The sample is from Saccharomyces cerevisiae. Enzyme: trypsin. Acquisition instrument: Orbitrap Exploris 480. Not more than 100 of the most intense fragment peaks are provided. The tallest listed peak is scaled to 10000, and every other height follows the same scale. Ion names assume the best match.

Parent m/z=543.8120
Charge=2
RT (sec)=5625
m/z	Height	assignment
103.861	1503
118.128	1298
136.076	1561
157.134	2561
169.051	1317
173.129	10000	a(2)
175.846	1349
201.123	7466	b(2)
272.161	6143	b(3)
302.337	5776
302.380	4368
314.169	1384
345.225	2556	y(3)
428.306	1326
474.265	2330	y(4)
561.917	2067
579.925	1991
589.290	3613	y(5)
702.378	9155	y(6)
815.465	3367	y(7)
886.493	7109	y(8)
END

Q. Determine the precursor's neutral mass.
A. The expression (m/z − 1.00728) × 2 evaluates to 1085.609 Da.

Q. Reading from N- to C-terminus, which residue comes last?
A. R = arginine.

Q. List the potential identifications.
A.
1. SLAILDEIGR (prob. 99%)

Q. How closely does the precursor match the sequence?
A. Against the calculated m/z of 543.8113, the error is +1.3 ppm.

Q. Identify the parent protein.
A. DNA mismatch repair protein MSH1, mitochondrial (MSH1, P25846), residues 845 to 854.

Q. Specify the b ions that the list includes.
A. b2 and b3.

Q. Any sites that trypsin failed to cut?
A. No.